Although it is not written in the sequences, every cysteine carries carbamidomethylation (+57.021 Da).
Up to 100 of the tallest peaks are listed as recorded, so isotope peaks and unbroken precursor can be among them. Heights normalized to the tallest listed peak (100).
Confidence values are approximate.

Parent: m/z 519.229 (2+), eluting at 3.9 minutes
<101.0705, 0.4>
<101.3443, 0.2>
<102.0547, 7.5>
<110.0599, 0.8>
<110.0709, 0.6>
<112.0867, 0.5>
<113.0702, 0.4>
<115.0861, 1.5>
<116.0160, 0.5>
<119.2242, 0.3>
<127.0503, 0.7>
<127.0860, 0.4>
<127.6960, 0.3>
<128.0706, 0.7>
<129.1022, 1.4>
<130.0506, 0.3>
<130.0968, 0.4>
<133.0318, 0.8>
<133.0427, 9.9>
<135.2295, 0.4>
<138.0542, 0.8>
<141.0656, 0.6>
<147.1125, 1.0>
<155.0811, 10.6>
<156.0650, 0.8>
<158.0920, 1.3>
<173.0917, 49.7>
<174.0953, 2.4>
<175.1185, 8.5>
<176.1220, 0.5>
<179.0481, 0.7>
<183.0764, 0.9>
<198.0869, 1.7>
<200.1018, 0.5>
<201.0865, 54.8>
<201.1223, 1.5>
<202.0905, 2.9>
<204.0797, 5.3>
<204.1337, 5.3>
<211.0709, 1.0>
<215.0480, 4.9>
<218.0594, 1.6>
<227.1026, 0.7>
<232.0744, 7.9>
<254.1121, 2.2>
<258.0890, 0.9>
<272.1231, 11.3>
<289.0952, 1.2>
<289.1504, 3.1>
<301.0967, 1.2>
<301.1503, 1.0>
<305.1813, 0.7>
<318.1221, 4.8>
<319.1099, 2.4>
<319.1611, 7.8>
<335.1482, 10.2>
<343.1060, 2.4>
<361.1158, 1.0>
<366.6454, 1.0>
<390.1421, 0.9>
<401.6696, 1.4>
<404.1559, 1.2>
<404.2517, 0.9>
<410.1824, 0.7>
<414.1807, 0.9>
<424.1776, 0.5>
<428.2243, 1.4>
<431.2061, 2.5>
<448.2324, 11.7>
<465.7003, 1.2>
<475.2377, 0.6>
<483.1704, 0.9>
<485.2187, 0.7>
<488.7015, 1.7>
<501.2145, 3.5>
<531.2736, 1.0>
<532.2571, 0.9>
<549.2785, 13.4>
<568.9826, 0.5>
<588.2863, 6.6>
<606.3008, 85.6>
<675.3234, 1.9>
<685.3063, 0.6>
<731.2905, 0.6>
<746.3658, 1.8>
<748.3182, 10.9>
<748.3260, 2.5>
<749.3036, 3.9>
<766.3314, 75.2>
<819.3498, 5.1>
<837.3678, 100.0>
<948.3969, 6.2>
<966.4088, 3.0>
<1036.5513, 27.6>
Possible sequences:
1. AEACGTLCR	0.99
Calculated monoisotopic mass: 1036.4430 Da | Measured neutral mass: 1036.443 Da | Residues whose order the peaks leave open: none
What each peak is: 837.37 is y7, 606.30 is y5, 766.33 is y6, 201.09 is b2, 173.09 is a2, 549.28 is y4, 448.23 is y3, 272.12 is b3, 335.15 is y2, 133.04 is C(cam) immonium, 175.12 is y1, 232.07 is int(AC), 102.05 is E immonium, 588.29 is y5-18, 948.40 is y8-18, 204.08 is int(AC-28), 819.35 is y7-18, 318.12 is y2-17, 749.30 is y6-17, 966.41 is y8, 202.09 is b2 isotope, 431.21 is y3-17, 748.33 is y6-18, 343.11 is int(EAC-18), 174.10 is a2 isotope, 254.11 is b3-18, 218.06 is int(CG), 158.09 is y1-17, 289.10 is int(ACG), 361.12 is int(EAC), 531.27 is y4-18, 532.26 is y4-17, 390.14 is int(ACGT), 183.08 is b2-18, 410.18 is y7-18^2, 112.09 is R-17 immonium, 176.12 is y1 isotope

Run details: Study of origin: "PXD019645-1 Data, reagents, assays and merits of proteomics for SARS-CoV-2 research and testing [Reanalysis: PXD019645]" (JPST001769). Protein digestion was performed with trypsin. Recorded on Orbitrap Fusion Lumos.